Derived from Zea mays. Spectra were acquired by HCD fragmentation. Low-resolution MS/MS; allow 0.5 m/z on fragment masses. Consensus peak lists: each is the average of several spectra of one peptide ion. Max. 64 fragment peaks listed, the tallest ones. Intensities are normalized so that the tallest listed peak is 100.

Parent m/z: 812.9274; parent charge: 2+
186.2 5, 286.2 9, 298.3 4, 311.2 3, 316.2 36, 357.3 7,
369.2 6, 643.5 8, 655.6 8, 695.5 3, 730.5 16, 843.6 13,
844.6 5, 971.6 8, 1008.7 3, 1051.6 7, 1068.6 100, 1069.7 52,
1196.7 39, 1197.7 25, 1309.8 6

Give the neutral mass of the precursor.
A neutral mass of 1623.840 Da follows from (m/z − 1.00728) × 2.

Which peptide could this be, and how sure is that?
* TVDIGAPQLSMHSIR 99%

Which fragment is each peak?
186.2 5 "unknown", 286.2 9 "unknown", 298.3 4 "b3-18", 311.2 3 "unknown", 316.2 36 "b3", 357.3 7 "y3-18",
369.2 6 "unknown", 643.5 8 "y5", 655.6 8 "y12^2", 695.5 3 "unknown", 730.5 16 "y6", 843.6 13 "y7",
844.6 5 "y7 13C", 971.6 8 "y8", 1008.7 3 "unknown", 1051.6 7 "y9-17", 1068.6 100 "y9", 1069.7 52 "y9 13C",
1196.7 39 "y11", 1197.7 25 "y11 13C", 1309.8 6 "y12"

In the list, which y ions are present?
y5, y6, y7, y8, y9, y11 and y12.

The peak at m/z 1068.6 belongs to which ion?
What appears at m/z 1068.6 is y9, namely the last 9 residues (PQLSMHSIR), charge 1+.

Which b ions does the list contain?
b3.

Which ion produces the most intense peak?
The peak at m/z 1068.6 is the ion y9, which here means the last 9 residues (PQLSMHSIR), charge 1+.